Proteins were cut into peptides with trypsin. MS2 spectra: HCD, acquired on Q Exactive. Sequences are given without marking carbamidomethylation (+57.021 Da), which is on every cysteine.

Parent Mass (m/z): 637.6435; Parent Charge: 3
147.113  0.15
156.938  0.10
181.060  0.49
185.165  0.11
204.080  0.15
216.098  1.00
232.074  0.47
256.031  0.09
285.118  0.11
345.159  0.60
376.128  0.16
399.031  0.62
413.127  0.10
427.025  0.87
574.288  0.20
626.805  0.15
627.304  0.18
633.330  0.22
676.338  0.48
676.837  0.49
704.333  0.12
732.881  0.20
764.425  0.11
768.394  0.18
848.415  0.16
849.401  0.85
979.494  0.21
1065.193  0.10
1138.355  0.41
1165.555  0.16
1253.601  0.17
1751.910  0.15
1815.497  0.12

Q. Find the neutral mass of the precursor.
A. The calculation (m/z − 1.00728) × 3 returns 1909.909 Da.

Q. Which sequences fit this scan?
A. SQCAIVSGESGAGKTETTK
Confidence in the match: 99%

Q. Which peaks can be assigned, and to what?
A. 147.11: y1 | 216.10: b2 | 345.16: CAI internal | 376.13: b3 | 574.29: y12-H2O++ | 626.81: y13++ | 627.30: y13++ isotope | 676.34: y14++ | 676.84: y14++ isotope | 732.88: y15++ | 768.39: y16++ | 848.42: y17++

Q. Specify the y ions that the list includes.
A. y1, y13, y14, y15, y16 and y17.

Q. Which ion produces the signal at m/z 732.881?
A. Peak m/z 732.881 -> y15++: the last 15 residues (IVSGESGAGKTETTK), charge 2+.

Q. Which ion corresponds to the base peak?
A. m/z: 216.098 | Ion: b2 | Description: the first 2 residues (SQ), charge 1+

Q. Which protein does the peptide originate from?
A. Unconventional myosin-X (TRIADDRAFT_54062, B3RR02, Trichoplax adhaerens), residues 150 to 168.